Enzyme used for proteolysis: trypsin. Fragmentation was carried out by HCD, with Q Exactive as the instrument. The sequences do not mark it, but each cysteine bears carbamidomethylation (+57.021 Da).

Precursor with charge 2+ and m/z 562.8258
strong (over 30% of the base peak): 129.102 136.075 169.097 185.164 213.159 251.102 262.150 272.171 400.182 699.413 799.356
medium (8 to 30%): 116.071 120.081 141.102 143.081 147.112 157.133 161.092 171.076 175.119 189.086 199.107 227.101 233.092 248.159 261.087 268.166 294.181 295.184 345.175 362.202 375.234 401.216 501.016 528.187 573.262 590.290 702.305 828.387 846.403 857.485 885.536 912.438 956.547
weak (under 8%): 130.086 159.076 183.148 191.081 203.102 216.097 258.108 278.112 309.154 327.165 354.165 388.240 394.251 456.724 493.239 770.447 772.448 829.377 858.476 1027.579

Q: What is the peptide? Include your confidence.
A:
- PAVSAPIVGASR (almost certain)

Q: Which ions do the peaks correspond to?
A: a2 (141.10), b2 (169.10), y1 (175.12), internal GAS (216.10), y2 (262.15), b3 (268.17), y7 (699.41), y8 (770.45), y9 (857.49), y10 (956.55), y11 (1027.58)